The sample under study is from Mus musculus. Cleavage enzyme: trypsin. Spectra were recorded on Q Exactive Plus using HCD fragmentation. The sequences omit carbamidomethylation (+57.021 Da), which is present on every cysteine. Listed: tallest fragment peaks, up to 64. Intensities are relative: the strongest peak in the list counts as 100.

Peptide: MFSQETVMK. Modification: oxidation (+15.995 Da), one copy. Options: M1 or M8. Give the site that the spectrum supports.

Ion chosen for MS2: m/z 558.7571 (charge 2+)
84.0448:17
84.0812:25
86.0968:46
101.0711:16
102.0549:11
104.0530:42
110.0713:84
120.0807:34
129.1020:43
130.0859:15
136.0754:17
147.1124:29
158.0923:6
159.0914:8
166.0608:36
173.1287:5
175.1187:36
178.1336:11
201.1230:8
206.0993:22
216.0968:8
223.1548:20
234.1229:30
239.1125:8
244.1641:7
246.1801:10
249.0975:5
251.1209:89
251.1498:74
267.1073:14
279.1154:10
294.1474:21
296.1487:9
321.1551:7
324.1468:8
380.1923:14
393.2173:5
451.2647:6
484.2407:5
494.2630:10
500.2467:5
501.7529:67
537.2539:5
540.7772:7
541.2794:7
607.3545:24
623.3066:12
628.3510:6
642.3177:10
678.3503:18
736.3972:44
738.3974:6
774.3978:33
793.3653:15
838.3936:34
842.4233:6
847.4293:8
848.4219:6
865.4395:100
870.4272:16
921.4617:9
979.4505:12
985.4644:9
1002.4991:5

Evidence: y2 at 294.1474, y5 at 623.3066 and y7 at 838.3936. Fits M8. Does not fit M1. The answer is M8, corresponding to MFSQETVM[Oxidation]K.

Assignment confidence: 99%
Peak labels:
- 84.0448: imm E-H2O
- 84.0812: imm K-NH3
- 101.0711: imm Q
- 102.0549: imm E
- 104.0530: imm M
- 120.0807: imm F
- 129.1020: y1-H2O
- 130.0859: y1-NH3
- 147.1124: y1
- 251.1209: a2
- 279.1154: b2
- 294.1474: y2
- 393.2173: y3
- 494.2630: y4
- 623.3066: y5
- 774.3978: y7-CH4SO
- 838.3936: y7
- 921.4617: y8-CH4SO
- 985.4644: y8